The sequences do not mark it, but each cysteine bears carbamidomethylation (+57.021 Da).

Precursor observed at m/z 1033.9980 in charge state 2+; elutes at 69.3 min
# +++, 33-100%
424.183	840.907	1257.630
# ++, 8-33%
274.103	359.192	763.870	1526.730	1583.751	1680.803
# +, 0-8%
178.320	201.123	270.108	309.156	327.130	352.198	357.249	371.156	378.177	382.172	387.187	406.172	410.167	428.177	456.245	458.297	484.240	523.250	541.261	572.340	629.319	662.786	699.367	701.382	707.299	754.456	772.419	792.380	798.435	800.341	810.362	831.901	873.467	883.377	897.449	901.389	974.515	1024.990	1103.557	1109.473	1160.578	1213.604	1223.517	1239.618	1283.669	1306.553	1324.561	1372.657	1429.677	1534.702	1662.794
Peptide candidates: {"TGDIPGPGDPGETTAENTPLK": 0.50, "TGDLPGPGDPGETTAENTPLK": 0.50}
Ions assigned for the leading candidate: 840.907 (y17^2), 1257.630 (y12), 424.183 (internal PGPGD), 274.103 (b3), 1680.803 (y17), 763.870 (y15^2), 359.192 (a4), 1526.730 (y15), 1583.751 (y16), 357.249 (y3), 974.515 (y9), 270.108 (internal PGD), 897.449 (y18^2), 792.380 (y16^2), 831.901 (y17-18^2), 1239.618 (y12-18), 1372.657 (y13), 387.187 (b4), 629.319 (y12^2), 327.130 (internal GPGD), 873.467 (y8), 572.340 (y5), 772.419 (y7), 810.362 (b9), 1429.677 (y14), 701.382 (y6), 1160.578 (y11), 484.240 (b5), 309.156 (internal PGPG), 456.245 (a5), 1103.557 (y10), 458.297 (y4), 1024.990 (precursor-18^2), 1662.794 (y17-18), 541.261 (b6), 523.250 (b6-18)

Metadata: Experimental condition: organism: Homo sapiens; method: Orbitrap Fusion Lumos, trypsin digest, EThcD. Cleavage enzyme: trypsin. Method used for fragmentation: HCD.